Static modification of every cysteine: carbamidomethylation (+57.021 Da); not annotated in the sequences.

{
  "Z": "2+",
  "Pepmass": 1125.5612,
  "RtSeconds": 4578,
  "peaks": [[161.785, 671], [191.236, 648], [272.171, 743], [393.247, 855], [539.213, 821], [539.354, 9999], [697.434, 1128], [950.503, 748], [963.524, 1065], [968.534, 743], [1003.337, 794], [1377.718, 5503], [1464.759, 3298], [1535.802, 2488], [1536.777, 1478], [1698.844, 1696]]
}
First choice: YSTSLYASPSMVHEGVAVVPR
Certainty: very likely, 90%
Matched intensity: 49%; Backbone bonds with an ion: 7 of 20; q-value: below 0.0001; From protein: Serine/threonine-protein kinase/endoribonuclease IRE1 (ERN1, O75460); Location: 289-309; Observed mass: 2249.108 Da; Order not fixed by the main ion series: Y1-L5, P9-V12, H13-E14, G15-V19, P20-R21
Ions assigned: 272.171 = y2, 697.434 = y7, 963.524 = y9, 1377.718 = y13, 1464.759 = y14, 1535.802 = y15, 1698.844 = y16

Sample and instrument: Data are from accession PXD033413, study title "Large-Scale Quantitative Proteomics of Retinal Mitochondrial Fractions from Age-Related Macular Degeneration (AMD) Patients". This one is from Homo sapiens. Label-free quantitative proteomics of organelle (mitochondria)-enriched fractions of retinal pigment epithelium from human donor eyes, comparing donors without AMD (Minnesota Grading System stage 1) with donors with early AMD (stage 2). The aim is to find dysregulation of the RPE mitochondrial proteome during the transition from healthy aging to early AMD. The sample: material: retinal pigment epithelium, organelle-enriched fraction; clinical group: no AMD (Minnesota Grading System stage 1). Cleavage enzyme: trypsin. Measured on Orbitrap Fusion Lumos.